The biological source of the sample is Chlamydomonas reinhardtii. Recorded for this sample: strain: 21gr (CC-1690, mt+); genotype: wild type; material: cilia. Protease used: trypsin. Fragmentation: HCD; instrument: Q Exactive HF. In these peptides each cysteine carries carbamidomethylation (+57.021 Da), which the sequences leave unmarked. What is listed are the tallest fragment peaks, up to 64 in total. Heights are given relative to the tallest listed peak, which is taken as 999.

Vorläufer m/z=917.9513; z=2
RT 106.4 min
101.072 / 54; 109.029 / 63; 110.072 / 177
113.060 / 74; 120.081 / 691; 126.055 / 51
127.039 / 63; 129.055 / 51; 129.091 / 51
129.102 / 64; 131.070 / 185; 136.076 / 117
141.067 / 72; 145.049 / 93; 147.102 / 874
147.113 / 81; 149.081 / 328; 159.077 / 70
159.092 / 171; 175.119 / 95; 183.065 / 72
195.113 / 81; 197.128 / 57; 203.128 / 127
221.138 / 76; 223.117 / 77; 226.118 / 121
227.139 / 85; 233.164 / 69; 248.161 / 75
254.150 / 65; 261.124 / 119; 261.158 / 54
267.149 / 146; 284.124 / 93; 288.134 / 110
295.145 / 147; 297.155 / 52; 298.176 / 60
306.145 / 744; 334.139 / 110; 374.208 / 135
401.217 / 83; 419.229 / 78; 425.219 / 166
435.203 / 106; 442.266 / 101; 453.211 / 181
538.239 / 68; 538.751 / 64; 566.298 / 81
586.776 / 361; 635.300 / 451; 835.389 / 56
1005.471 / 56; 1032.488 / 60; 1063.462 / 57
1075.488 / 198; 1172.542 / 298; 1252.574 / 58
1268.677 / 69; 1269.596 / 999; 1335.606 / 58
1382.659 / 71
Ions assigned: y1 +K = 147.11, y2 +T = 248.16, y9 = 1075.49, y10 +P = 1172.54, y10 2+ = 586.78, y11 +P = 1269.60, y11 2+ = 635.30, b2 +SA = 159.08, b3 +F = 306.15, b4 +F = 453.21, b5 +L = 566.30, y1-H2O = 129.10, y11-NH3 = 1252.57, b2-H2O = 141.07, b3-H2O = 288.13, b4-H2O = 435.20, a4 = 425.22, internal PP = 195.11, internal FL-CO = 233.16, internal FL = 261.16, internal FF-CO = 267.15, internal FF = 295.15, Imm-Q = 101.07, Imm-F = 120.08
Candidate sequences:
  SAFFLPPPTEQNEETK 0.99
Chemical formula: C83H123N19O28 | Calculated monoisotopic mass: 1833.8785 Da | Intensity explained: 55% | Backbone bonds with an ion: 8 of 15 | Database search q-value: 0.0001 | Order not shown by the fragments: S1-A2, P8-E14